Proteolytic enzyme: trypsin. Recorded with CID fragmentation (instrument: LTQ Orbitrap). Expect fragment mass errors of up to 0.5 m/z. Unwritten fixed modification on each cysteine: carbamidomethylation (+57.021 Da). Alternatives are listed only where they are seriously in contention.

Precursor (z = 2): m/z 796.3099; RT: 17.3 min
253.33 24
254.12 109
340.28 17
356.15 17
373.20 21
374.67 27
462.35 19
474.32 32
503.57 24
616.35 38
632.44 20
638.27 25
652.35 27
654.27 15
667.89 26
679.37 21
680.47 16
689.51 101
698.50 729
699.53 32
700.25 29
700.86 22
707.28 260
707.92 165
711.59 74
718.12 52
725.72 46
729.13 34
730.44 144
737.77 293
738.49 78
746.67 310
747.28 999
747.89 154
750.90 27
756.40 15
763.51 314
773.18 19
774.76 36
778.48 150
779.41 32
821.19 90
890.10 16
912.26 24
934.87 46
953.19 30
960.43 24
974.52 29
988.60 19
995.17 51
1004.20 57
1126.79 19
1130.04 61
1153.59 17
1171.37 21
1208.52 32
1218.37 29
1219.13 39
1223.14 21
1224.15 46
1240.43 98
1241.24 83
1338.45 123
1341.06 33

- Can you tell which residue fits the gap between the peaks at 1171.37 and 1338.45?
  The residue matching the gap of 167.08 is serine (S) with phosphorylation, residue mass 167.00.

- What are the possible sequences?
  1) RPS(ph)S(ph)GGEEEEKAR, 0.98

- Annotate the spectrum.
  * 254.12 = b2
* 474.32 = y8²⁺
* 632.44 = y5
* 747.28 = precursor-H3PO4²⁺
* 960.43 = b8
* 1171.37 = y10
* 1218.37 = b10
* 1240.43 = y11-H3PO4
* 1241.24 = y11-H3PO4+i
* 1338.45 = y11

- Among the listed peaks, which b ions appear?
  b2, b8 and b10.